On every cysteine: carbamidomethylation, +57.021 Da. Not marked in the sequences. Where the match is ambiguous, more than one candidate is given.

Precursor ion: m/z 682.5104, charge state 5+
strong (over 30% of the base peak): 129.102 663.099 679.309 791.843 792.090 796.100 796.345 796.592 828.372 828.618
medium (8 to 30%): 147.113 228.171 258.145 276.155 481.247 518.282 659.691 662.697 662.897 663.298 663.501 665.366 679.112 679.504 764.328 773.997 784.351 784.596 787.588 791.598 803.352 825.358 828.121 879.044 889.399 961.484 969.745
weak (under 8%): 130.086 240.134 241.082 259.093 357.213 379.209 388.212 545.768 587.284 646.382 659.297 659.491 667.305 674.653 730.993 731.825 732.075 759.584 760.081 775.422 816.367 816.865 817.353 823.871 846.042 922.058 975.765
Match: VKEEEEEKEEEKDKGDEEEEGEEKLEEK [90%]
Mods: none
Calculated mass: 3407.5111 Da
Explained intensity: 46%
Protein's organism: Homo sapiens
Residues whose order the peaks leave open: E9-D13, G15-E19, G21-E22, L25-E26
Peak labels: 129.10 (y1-H2O), 130.09 (y1-NH3), 147.11 (y1), 228.17 (b2), 258.15 (y2-H2O), 276.16 (y2), 357.21 (b3), 379.21 (y6-H2O++), 388.21 (y6++), 481.25 (y8++), 518.28 (y4), 545.77 (y9++), 587.28 (b14+++), 646.38 (y5), 662.70 (y27^5), 662.90 (y27^5 isotope), 663.10 (y27^5 2nd isotope), 663.30 (y27^5 3rd isotope), 679.11 (prec-NH3^5), 679.31 (prec-NH3^5 isotope), 679.50 (prec-NH3^5 2nd isotope), 775.42 (y6), 803.35 (y20+++), 816.37 (b13++), 816.87 (b13++ isotope), 825.36 (y14++), 846.04 (y21+++), 889.40 (y15++), 961.48 (y8)

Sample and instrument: Organism(s): Homo sapiens. Note that fragmentation was by HCD.